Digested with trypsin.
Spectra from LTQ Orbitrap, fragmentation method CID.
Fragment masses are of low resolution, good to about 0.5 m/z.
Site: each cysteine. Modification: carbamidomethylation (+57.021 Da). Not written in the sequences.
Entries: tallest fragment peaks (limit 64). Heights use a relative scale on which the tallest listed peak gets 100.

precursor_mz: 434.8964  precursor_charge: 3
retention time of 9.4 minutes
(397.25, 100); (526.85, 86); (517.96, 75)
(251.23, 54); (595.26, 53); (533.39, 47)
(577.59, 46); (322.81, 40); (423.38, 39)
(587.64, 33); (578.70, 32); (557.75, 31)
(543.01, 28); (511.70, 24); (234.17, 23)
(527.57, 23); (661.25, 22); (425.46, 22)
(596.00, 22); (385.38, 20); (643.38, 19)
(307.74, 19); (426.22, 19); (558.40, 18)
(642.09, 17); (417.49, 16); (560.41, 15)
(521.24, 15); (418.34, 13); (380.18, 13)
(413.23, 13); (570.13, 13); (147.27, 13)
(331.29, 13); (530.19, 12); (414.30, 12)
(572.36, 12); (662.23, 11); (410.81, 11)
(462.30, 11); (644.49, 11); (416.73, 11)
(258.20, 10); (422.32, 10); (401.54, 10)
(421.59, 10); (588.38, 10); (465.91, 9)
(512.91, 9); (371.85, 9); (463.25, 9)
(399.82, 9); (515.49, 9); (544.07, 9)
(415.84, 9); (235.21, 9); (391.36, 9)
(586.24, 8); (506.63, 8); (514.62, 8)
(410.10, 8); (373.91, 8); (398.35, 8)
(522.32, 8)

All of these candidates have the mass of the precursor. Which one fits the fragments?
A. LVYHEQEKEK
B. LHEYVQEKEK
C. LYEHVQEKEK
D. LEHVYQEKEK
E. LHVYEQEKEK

Candidate B.

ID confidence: 0.99
Peak assignments:
* 533.39 = y4
* 661.25 = y5
* 331.29 = y5^2
* 462.30 = y7^2
* 526.85 = y8^2
* 595.26 = y9^2
* 397.25 = y9^3
* 251.23 = b2
* 380.18 = b3
* 662.23 = y5+i